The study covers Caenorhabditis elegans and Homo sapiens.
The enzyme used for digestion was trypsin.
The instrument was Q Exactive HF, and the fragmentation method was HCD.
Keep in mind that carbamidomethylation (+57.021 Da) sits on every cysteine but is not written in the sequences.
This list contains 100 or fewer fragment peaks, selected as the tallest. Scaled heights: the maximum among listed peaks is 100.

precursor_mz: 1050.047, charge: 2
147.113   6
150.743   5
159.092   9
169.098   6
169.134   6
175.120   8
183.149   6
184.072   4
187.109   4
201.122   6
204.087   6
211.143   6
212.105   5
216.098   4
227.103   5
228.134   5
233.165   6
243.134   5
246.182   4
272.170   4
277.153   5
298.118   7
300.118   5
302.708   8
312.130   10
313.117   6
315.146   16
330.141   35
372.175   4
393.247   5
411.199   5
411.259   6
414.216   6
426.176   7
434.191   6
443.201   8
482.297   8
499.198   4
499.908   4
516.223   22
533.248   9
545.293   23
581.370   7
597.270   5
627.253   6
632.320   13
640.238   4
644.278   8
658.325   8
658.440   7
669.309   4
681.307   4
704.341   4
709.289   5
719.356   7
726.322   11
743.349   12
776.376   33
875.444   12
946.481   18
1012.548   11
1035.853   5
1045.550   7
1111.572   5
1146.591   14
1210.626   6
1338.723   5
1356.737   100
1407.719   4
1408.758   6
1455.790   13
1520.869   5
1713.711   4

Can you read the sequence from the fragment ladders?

Converting the precursor at m/z 1050.047 (2+) to neutral mass gives 2098.079 Da.

y-ion series, C-terminus onward, starting at 19.018 (water plus a proton):
y1 147.113: +128.095 = K
y2 246.182: +99.069 = V
y 545.293: +299.111 = residues not identified by this step
y 632.320: +87.027 = S
y 719.356: +87.036 = S
y 776.376: +57.020 = G
y 875.444: +99.068 = V
y 946.481: +71.037 = A
y 1045.550: +99.069 = V
y 1146.591: +101.041 = T
y 1356.737: +210.146 = a gap that could be L/I + P
y 1455.790: +99.053 = V
Subtracting the last y ion from MH+: 643.30 = residues not identified by this step

From a start of one proton (1.007), the b ions read from the N-terminal end:
b 330.141: +329.134 = residues not identified by this step
b 516.223: +186.082 = W
b 644.278: +128.055 = Q
b 743.349: +99.071 = V

Partial sequence: [gap 329.134]WQV[gap 210.146]TVAVGSS[gap 299.111]VK.

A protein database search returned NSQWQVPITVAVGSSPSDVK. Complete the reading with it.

329.134: NSQ, 329.134 by calculation
210.146: PI, 210.137 by calculation
299.111: PSD, 299.112 by calculation
Whole peptide: calculated 2098.069 Da, measured 2098.079.

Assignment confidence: secure, 99%
Peak identities:
147.11 y1
159.09 imm(W)
183.15 internal-PI-CO
184.07 b2-H2O
201.12 internal-TV
211.14 internal-PI
216.10 internal-SQ
228.13 internal-QV
246.18 y2
300.12 internal-PSD
312.13 b3-H2O
313.12 b3-NH3
315.15 internal-QW
330.14 b3
411.26 internal-VPIT
414.22 internal-WQV
443.20 internal-QWQ
482.30 internal-PITVA
499.20 b4-NH3
516.22 b4
545.29 y5
627.25 b5-NH3
632.32 y6
644.28 b5
719.36 y7
726.32 b6-NH3
743.35 b6
776.38 y8
875.44 y9
946.48 y10
1045.55 y11
1146.59 y12
1338.72 y14-H2O
1356.74 y14
1455.79 y15